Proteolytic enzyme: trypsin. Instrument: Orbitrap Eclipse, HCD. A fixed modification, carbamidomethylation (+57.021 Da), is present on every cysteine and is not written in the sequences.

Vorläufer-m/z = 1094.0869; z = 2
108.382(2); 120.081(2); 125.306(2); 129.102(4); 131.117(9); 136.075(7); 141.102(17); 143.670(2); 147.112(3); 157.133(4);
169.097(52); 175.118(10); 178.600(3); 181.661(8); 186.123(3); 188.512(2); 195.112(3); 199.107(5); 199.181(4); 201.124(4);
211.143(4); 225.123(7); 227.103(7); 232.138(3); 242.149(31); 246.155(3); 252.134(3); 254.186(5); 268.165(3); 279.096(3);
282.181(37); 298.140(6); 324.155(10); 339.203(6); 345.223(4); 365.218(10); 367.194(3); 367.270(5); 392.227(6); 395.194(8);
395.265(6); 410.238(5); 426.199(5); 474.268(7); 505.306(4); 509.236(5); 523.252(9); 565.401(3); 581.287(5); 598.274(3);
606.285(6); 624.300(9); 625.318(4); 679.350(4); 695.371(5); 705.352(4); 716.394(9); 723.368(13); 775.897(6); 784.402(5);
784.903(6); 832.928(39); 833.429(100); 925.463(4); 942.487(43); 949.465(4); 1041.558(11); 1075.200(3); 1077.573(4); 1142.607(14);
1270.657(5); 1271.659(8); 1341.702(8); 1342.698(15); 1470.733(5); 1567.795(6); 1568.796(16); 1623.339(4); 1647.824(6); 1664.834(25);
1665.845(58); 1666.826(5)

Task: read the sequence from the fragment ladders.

The precursor's neutral mass is 2186.159 Da, given m/z 1094.0869 and charge 2+.

y ladder (C-terminus first), start = water + proton (19.018):
y1 175.118: +156.100 = R
y2 246.155: +71.037 = A
y3 345.223: +99.068 = V
y4 474.268: +129.045 = E
y6 716.394: +242.126 = perhaps E + L/I, or K + N (order unknown)
y8 942.487: +226.093 = perhaps E + P (order unknown)
y9 1041.558: +99.071 = V
y10 1142.607: +101.049 = T
y11 1270.657: +128.050 = Q
y12 1341.702: +71.045 = A
y13 1470.733: +129.031 = E
y14 1567.795: +97.062 = P
y15 1664.834: +97.039 = P
Taking the last y ion from MH+ leaves 522.33 = a gap (residues unknown)

Start at 1.007 (a proton) and follow the b series from the N-terminus:
b2 242.149: +241.142 = perhaps L/I + Q (order unknown)
b3 339.203: +97.054 = P
b4 410.238: +71.035 = A

b 410.238 plus y 1664.834 differs from the neutral mass plus two protons by 113.10 = L/I

So far the sequence reads [241.142]PALPPEAQTV[226.093][242.126]EVAR, with masses in place of the unread parts. L stands for leucine or isoleucine, which have the same mass.

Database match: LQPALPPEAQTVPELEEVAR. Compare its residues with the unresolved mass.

241.142 = LQ (calculated 241.143)
226.093 = PE (calculated 226.095)
242.126 = LE (calculated 242.127)
The whole peptide comes to 2186.158 Da, against 2186.159 measured.

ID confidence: 99%
Peak labels:
175.118 y1
225.123 b2-NH3
242.149 b2
246.155 y2
282.181 internal PAL
298.140 internal PEA
324.155 internal PPE
339.203 b3
345.223 y3
392.227 b4-H2O
395.194 internal PPEA
410.238 b4
426.199 internal PEAQ
474.268 y4
505.306 b5-H2O
523.252 internal PPEAQ
598.274 internal PELEE
624.300 internal PPEAQT
716.394 y6
775.897 y14-NH3 2+
784.402 y14 2+
784.903 y14 2+ isotope
832.928 y15 2+
925.463 y8-NH3
942.487 y8
1041.558 y9
1142.607 y10
1270.657 y11
1271.659 y11 isotope
1341.702 y12
1470.733 y13
1567.795 y14
1647.824 y15-NH3
1664.834 y15